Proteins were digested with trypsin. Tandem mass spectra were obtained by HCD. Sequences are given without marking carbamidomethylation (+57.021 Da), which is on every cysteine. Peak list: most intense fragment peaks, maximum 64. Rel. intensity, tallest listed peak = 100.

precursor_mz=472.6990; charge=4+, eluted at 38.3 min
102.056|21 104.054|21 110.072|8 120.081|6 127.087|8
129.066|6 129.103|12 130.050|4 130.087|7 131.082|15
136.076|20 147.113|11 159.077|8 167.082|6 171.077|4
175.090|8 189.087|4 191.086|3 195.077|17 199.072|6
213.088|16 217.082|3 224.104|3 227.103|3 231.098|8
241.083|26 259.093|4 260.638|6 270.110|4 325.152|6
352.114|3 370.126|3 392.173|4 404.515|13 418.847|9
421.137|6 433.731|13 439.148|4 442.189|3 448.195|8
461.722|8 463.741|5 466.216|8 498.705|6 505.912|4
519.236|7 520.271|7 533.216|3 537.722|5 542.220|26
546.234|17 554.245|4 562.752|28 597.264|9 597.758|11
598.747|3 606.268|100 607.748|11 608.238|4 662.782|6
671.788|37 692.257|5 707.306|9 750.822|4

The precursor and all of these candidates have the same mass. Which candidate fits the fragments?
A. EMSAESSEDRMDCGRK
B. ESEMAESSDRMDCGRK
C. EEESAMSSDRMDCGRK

Candidate C. How many b and y ions does each candidate match? 5 for A, 9 for B and 13 for C.

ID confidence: 99%
What each peak is:
- a(1), 102.056
- imm. M, 104.054
- y(1)-H2O, 129.103
- y(1)-NH3, 130.087
- internal SA-CO, 131.082
- y(1), 147.113
- internal SA, 159.077
- internal ES-CO, 189.087
- internal ES-H2O, 199.072
- internal ES, 217.082
- a(2), 231.098
- b(2)-H2O, 241.083
- b(2), 259.093
- y(4)(2+), 260.638
- b(3)-H2O, 370.126
- y(10)(3+), 404.515
- internal MSSD, 421.137
- y(11)(3+), 448.195
- y(7)(2+), 461.722
- y(8)(2+), 519.236
- y(4), 520.271
- y(9)(2+), 562.752
- y(10)-H2O(2+), 597.264
- y(10)-NH3(2+), 597.758
- y(10)(2+), 606.268
- y(11)-H2O(2+), 662.782
- y(11)(2+), 671.788
- y(12)(2+), 707.306
- y(13)(2+), 750.822